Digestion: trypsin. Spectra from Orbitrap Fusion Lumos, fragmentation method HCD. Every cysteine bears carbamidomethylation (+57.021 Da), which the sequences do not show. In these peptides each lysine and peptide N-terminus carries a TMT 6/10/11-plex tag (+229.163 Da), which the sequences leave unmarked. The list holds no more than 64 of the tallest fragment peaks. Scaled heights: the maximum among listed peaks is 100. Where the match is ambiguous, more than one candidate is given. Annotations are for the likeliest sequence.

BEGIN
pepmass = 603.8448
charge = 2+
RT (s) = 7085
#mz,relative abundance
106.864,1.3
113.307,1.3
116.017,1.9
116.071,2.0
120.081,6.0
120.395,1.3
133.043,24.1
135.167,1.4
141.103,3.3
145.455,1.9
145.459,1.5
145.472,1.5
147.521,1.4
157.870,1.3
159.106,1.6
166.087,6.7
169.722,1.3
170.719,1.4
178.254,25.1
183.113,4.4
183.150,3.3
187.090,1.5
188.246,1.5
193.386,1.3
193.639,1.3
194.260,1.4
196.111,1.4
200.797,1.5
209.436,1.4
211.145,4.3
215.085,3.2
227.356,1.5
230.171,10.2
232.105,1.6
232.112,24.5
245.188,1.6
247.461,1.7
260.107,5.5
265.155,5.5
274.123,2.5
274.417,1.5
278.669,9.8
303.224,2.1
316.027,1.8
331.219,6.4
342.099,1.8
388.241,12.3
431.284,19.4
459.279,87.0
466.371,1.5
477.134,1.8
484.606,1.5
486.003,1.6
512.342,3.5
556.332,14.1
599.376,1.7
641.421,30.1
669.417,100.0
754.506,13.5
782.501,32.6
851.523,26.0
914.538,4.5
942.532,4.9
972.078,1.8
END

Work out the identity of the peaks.
| m/z | ion |
|---|---|
| 120.081 | F immonium |
| 133.043 | C(cam) immonium |
| 166.087 | y1 |
| 183.150 | int(PL-CO) |
| 211.145 | int(PL) |
| 230.171 | whole tag |
| 232.112 | int(CV-CO) |
| 260.107 | int(CV) |
| 265.155 | y2 |
| 274.123 | int(IC) |
| 303.224 | a1 |
| 331.219 | b1 |
| 388.241 | b2 |
| 431.284 | a3 |
| 459.279 | b3 |
| 556.332 | b4 |
| 641.421 | a5 |
| 669.417 | b5 |
| 754.506 | a6 |
| 782.501 | b6 |
| 914.538 | a7 |
| 942.532 | b7 |

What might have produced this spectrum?
TGAPLICVF
P(correct): 99%